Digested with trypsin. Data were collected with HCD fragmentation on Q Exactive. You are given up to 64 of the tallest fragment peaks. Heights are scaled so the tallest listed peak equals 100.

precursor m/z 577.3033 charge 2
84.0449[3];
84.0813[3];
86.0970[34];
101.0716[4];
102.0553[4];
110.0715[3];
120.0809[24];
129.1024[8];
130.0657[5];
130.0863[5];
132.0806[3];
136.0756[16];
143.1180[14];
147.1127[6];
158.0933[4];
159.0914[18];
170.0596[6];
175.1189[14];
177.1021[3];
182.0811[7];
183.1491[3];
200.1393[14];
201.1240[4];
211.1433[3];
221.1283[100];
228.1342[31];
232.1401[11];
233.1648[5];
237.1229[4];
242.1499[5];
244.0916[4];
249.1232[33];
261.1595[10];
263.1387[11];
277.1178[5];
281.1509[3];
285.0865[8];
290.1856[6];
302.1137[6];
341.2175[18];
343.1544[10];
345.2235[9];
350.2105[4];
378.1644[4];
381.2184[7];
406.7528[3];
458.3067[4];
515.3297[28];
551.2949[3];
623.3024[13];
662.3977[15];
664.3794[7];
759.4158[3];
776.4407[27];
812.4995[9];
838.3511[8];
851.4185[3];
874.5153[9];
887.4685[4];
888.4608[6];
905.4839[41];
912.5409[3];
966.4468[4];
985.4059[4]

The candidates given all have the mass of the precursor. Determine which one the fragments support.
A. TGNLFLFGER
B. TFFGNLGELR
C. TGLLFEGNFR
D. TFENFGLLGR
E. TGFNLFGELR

D; TFENFGLLGR. Number of matched b and y ions: 1 for A, 3 for B, 1 for C, 10 for D and 1 for E.

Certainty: firm
Assignments: [(221.1283, "a2"), (905.4839, "y8"), (86.0970, "imm L/I"), (249.1232, "b2"), (515.3297, "y5"), (776.4407, "y7"), (120.0809, "imm F"), (341.2175, "GLLG internal"), (662.3977, "y6"), (175.1189, "y1"), (232.1401, "y2"), (345.2235, "y3"), (888.4608, "y8-NH3"), (277.1178, "FE internal"), (244.0916, "EN internal"), (458.3067, "y4"), (887.4685, "y8-H2O"), (102.0553, "imm E"), (378.1644, "b3"), (158.0933, "y1-NH3"), (84.0449, "imm E-H2O"), (759.4158, "y7-NH3")]